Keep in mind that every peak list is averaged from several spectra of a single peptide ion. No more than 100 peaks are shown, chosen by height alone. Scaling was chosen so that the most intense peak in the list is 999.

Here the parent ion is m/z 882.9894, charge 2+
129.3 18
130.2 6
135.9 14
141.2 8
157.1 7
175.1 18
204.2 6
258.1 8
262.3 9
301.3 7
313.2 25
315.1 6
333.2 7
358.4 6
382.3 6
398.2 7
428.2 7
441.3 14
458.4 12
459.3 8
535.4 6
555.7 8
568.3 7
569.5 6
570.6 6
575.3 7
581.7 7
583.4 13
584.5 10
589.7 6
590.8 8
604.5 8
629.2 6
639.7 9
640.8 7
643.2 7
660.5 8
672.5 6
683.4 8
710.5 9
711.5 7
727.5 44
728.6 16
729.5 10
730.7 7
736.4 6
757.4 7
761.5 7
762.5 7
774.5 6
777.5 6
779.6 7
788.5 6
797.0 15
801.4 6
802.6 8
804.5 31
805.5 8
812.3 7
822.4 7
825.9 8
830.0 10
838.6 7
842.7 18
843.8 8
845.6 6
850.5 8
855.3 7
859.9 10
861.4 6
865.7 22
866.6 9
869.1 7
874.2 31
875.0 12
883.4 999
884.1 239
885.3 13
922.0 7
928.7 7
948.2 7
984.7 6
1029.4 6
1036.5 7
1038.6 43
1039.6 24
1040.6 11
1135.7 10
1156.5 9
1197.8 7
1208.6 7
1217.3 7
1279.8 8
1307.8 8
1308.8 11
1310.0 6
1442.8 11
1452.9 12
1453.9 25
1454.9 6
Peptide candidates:
1) GVRPSAAAAAADAVVPVSR (0.99)
Molecular formula: C75H129N25O24
Theoretical neutral mass: 1763.9642 Da
Intensity explained: 15%
Residues the ladder does not order: G1-V2, P4-A6, A10-D12, A13-V14, P16-V17
Labelled peaks: 175.1: y_1; 262.3: y_2; 458.4: y_4; 727.5: y_7; 984.7: y_10; 1197.8: y_13; 1452.9: y_16; 157.1: b_2; 313.2: b_3; 568.3: b_6; 710.5: b_8; 1038.6: b_12; 1208.6: b_14; 1307.8: b_15; 441.3: y_4-17; 129.3: a_2; 382.3: a_4; 874.2: parent-18^2; 728.6: y_7 13C; 1039.6: b_12 13C

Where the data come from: Species of origin: Zea mays. Tandem mass spectra were obtained by HCD. Fragment masses are of low resolution, good to about 0.5 m/z.